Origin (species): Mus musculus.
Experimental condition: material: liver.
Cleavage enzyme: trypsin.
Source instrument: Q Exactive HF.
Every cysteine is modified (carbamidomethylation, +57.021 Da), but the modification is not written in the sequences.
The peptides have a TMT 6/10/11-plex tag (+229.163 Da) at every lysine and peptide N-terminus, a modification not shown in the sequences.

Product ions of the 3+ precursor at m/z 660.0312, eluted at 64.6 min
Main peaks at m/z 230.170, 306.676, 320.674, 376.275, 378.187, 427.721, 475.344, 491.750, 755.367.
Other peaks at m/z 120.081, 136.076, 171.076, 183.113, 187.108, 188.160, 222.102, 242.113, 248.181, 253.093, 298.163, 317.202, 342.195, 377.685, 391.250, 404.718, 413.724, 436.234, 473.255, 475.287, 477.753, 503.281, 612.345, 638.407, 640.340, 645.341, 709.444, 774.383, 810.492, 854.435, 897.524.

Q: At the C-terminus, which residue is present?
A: Lysine, K.

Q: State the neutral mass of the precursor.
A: 1977.072 Da, the result of (m/z minus 1.00728) times 3.

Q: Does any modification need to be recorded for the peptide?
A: No reportable modification.

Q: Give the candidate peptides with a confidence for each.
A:
* SWHDVQVSTAYVK (confident, 99%)

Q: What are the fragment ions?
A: 136.08 imm(Y) | 187.11 int. VS | 230.17 cleaved tag | 253.09 int. HD | 317.20 b1 | 320.67 b3++ | 376.28 y1 | 378.19 b4++ | 427.72 b5++ | 475.29 a2 | 475.34 y2 | 491.75 b6++ | 503.28 b2 | 612.35 a3 | 638.41 y3 | 640.34 b3 | 709.44 y4 | 755.37 b4 | 810.49 y5 | 854.44 b5 | 897.52 y6

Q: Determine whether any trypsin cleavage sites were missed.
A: No, none.

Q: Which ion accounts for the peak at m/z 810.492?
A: The peak at m/z 810.492 is assigned to y5, which represents the last 5 residues (TAYVK), charge 1+.

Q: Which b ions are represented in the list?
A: b1, b2, b3, b4, b5 and b6.

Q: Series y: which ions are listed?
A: y1, y2, y3, y4, y5 and y6.